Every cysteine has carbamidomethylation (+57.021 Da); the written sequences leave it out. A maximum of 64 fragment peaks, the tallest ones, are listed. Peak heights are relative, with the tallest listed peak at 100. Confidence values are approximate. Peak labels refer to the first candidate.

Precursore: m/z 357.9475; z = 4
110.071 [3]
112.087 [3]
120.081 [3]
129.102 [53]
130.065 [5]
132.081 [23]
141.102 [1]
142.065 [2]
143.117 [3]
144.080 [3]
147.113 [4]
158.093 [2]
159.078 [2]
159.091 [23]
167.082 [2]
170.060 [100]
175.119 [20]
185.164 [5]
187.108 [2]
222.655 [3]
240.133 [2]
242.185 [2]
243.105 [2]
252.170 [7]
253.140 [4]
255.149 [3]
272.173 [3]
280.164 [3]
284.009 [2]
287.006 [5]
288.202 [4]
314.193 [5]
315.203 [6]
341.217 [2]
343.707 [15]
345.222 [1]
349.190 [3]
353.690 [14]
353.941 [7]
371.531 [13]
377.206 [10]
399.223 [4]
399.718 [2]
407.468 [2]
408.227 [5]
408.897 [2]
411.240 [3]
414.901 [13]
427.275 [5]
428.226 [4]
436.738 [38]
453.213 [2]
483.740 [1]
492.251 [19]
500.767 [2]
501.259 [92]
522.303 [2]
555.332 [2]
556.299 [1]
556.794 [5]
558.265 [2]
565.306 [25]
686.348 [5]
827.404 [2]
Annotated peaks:
R-NH3 immonium: 112.09
y1-NH3: 158.09
W immonium: 159.09
y1: 175.12
y3++: 222.66
internal-LK: 242.19
a2: 272.17
y2-NH3: 314.19
y5++: 343.71
parent-NH3++++: 353.69
parent-NH3++++ isotope: 353.94
y9+++: 377.21
y6-NH3++: 399.72
y6++: 408.23
b3-NH3: 411.24
y10+++: 414.90
y3-NH3: 427.28
y7-NH3++: 428.23
y7++: 436.74
y8-H2O++: 492.25
y8++: 501.26
y4-NH3: 555.33
y9-H2O++: 556.30
y9-NH3++: 556.79
y9++: 565.31
Sequence: WLKEGQ(+0.98)NQLRR
Confidence: very likely, 90%
PTMs: deamidation on Q6; Precursor mass error: -1.7 ppm; Explained intensity: 53%; Cleavages seen: 8 of 10; Protein match: Amyloid beta precursor protein binding family B member 1 (APBB1, O00213); Protein's organism: Homo sapiens; Stretches of unproven order: N7-Q8, L9-R10

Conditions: Sample from Homo sapiens. For digestion, trypsin was used. The fragments were produced by HCD.